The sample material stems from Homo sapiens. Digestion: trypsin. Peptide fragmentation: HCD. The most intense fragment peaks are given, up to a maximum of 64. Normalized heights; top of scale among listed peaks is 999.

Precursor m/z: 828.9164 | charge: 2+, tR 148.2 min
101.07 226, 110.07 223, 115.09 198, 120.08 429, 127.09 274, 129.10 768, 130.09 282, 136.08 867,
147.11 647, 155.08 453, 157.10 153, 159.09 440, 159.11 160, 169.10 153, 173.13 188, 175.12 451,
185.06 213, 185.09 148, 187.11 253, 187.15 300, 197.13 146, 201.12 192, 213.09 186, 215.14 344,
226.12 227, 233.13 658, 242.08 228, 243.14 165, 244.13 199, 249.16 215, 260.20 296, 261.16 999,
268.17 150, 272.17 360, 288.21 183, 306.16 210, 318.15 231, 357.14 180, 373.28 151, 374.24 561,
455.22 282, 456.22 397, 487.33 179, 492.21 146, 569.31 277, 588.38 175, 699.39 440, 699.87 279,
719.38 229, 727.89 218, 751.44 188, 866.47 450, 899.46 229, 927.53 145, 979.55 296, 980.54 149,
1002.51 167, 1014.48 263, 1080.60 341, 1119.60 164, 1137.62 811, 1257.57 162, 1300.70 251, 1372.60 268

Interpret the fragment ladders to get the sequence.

The precursor is at m/z 828.9164, its charge is 2+, and its neutral mass is 1655.818 Da.

y ladder (C-terminus first), start = water + proton (19.018):
y1 147.11: +128.09 = K
y2 261.16: +114.05 = N
y3 374.24: +113.08 = L/I
y4 487.33: +113.09 = L/I
y5 588.38: +101.05 = T
y6 751.44: +163.06 = Y
y7 866.47: +115.03 = D
y8 979.55: +113.08 = L/I
y9 1080.60: +101.05 = T
y10 1137.62: +57.02 = G
y11 1300.70: +163.08 = Y
From the last y ion to the whole peptide (MH+): 356.13 = a stretch of undetermined residues

Result: (356.13 Da)YGTLDYTLLNK, incomplete where a mass is shown. L = Leu or Ile.

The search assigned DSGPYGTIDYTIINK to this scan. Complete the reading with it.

356.13 Da is DSGP, whose residues add up to 356.133.
Whole peptide: calculated 1655.804 Da, measured 1655.818.

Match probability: 0.99
Peaks accounted for: {"internal GP-CO": 127.09, "y1-H2O": 129.10, "y1-NH3": 130.09, "Y immonium": 136.08, "y1": 147.11, "internal GP": 155.08, "b2-H2O": 185.06, "internal TI-CO": 187.15, "internal TI-H2O": 197.13, "internal TI": 215.14, "b3-H2O": 242.08, "y2-NH3": 244.13, "y2": 261.16, "internal GPY": 318.15, "b4": 357.14, "y3": 374.24, "y4": 487.33, "y10 2+": 569.31, "y5": 588.38, "y13-NH3 2+": 719.38, "y13 2+": 727.89, "y6": 751.44, "y7": 866.47, "y8": 979.55, "y9": 1080.60, "y10-H2O": 1119.60, "y10": 1137.62, "y11": 1300.70}
Probable second peptide in the scan: VSVDNEDSYMLVMR (2+), giving y1 175.12, b2 187.11, y2 306.16, y7 899.46, y8 1014.48, y10 1257.57, y11 1372.60